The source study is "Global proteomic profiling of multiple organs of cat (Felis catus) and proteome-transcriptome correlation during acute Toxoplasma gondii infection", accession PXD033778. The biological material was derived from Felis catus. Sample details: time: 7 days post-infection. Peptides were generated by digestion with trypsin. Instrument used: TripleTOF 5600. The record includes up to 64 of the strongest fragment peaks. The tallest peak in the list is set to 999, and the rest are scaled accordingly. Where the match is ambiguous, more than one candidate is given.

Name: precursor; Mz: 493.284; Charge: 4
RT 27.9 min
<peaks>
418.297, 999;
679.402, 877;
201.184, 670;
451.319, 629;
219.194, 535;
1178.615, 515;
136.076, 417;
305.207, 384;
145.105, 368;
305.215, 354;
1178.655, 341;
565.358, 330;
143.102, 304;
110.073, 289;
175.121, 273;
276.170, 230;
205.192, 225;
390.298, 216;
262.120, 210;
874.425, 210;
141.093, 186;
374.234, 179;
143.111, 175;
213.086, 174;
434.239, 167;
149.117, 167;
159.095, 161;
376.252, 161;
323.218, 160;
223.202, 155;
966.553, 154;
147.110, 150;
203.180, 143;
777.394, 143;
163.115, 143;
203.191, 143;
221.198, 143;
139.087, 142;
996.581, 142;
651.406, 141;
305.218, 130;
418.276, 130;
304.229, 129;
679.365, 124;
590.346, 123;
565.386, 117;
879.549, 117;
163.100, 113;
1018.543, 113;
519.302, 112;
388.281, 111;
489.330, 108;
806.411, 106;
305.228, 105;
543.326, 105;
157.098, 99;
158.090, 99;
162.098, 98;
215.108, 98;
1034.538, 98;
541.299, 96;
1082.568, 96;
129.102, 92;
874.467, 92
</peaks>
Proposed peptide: [iTRAQ8plex]-IFNIPDEK[iTRAQ8plex]ETR (confidence 0.99)
Modified residues: an iTRAQ 8-plex tag on the N-terminus and an iTRAQ 8-plex tag on K8; Chemical formula: C74[13C]14H144N22[15N]2O26; Monoisotopic mass: 1969.1094 Da; Intensity explained: 30%; Bonds covered: 8 of 10; Source protein: Ubiquitin carboxyl-terminal hydrolase (USP15, A0ABI7XK19); Protein's organism: Felis catus; Observed mass: 1969.107 Da; Order not fixed by the main ion series: E7-E9
Assigned peaks: y1 (175.12); y2 (276.17); y5 (966.55); y6++ (541.30); y7 (1178.62); b1 (418.30); b2 (565.36); b3 (679.40); y1-NH3 (158.09); a1 (390.30); a3 (651.41); intact tag (305.22)